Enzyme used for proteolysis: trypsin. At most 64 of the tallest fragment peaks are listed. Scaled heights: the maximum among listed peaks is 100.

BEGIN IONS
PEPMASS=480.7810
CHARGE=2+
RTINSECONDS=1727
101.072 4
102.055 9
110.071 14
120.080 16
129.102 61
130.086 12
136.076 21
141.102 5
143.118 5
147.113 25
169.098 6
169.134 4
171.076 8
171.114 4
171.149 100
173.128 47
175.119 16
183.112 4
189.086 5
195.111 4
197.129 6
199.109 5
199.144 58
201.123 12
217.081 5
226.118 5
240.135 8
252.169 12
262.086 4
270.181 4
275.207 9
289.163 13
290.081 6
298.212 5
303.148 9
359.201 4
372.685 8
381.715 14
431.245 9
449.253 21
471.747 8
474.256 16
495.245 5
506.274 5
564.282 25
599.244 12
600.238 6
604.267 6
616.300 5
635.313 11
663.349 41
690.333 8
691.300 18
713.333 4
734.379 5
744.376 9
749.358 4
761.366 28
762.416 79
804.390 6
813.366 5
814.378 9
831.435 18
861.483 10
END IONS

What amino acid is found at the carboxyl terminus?
That is lysine (K).

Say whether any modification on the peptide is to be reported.
Yes, it has propionamide on C6.

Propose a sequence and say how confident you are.
  VVVVDC(pam)KK, probability 90%

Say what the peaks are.
129.102	y1-H2O
130.086	y1-NH3
147.113	y1
171.149	a2
199.144	b2
262.086	int(DC(pam)-CO)
275.207	y2
290.081	int(DC(pam))
298.212	b3
303.148	int(C(pam)K)
381.715	y6^2
431.245	y7^2
449.253	y3
564.282	y4
663.349	y5
762.416	y6
861.483	y7